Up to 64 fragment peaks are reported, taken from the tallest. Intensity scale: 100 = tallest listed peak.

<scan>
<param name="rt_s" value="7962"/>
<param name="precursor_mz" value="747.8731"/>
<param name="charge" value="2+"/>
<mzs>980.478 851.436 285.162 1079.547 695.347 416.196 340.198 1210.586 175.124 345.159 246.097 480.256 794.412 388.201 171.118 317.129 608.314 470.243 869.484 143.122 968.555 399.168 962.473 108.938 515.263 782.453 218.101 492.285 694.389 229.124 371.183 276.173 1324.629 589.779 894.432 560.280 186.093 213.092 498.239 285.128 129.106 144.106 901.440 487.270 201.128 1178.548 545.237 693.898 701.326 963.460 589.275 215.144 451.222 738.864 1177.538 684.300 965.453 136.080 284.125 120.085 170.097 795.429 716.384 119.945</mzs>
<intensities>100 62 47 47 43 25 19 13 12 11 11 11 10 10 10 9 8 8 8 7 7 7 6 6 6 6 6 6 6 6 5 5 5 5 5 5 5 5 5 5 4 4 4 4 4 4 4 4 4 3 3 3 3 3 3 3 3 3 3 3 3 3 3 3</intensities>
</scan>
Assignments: immonium F 120.09; y1-H2O 129.11; a2 143.12; b2 171.12; internal AN 186.09; internal VE-CO 201.13; internal NM-CO 218.10; internal VE 229.12; internal NM 246.10; b3 285.16; internal ANM 317.13; internal NMV 345.16; a4 388.20; b4-NH3 399.17; b4 416.20; a5 487.27; b5-NH3 498.24; b5 515.26; b7-NH3 684.30; y6 695.35; b7 701.33; p-H2O++ 738.86; y7 794.41; y8 851.44; y9-H2O 962.47; y9-NH3 963.46; y9 980.48; y10 1079.55; y11 1210.59; y12 1324.63
Putative IDs: {"VANMVEGVDQGFTK": "90%"}
Mods: none
Formula: C64H103N17O22S
Calculated mass: 1493.7184 Da
Precursor error: +8.8 ppm
Observed mass: 1493.732 Da
Termini: one end was not made by the enzyme
Stretches of unproven order: V1-A2, D9-K14

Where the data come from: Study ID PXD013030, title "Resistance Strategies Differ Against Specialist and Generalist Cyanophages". Conditions of this sample: organism: Synechococcus; treatment: cyanophage infection. Digest: trypsin. For these measurements the instrument was Q Exactive and fragmentation was done by HCD.